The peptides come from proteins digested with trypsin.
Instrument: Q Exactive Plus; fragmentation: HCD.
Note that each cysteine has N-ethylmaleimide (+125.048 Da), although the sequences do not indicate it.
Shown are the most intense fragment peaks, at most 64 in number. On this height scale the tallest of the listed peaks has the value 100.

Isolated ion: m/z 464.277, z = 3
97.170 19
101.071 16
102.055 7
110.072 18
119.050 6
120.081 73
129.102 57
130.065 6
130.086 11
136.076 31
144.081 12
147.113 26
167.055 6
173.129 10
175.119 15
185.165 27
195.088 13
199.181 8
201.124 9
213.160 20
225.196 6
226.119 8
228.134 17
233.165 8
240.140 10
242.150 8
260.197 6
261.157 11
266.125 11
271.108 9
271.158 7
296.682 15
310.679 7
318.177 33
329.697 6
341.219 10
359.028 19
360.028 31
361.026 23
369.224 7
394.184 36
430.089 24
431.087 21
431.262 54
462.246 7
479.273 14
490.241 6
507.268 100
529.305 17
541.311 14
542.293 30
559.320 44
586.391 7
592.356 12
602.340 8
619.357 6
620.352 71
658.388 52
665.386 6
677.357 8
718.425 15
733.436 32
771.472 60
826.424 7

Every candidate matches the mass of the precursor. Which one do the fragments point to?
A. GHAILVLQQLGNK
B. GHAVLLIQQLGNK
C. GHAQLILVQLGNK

Selected: C, GHAQLILVQLGNK.

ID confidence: confident
Peak annotations: y1+ = 147.113 | y2+ = 261.157 | y3+ = 318.177 | y4+ = 431.262 | y5+ = 559.320 | y6+ = 658.388 | y6++ = 329.697 | y7+ = 771.472 | b2+ = 195.088 | b3+ = 266.125 | b4+ = 394.184 | b5+ = 507.268 | b6+ = 620.352 | b6++ = 310.679 | b7+ = 733.436 | y1-H2O+ = 129.102 | y1-NH3+ = 130.086 | y5-NH3+ = 542.293 | b5-NH3+ = 490.241 | b6-H2O+ = 602.340 | a5+ = 479.273 | a6+ = 592.356 | internal LV-CO = 185.165 | internal LV = 213.160 | internal VQ = 228.134 | internal QL = 242.150 | internal LVQ = 341.219 | imm. Q = 101.071 | imm. H = 110.072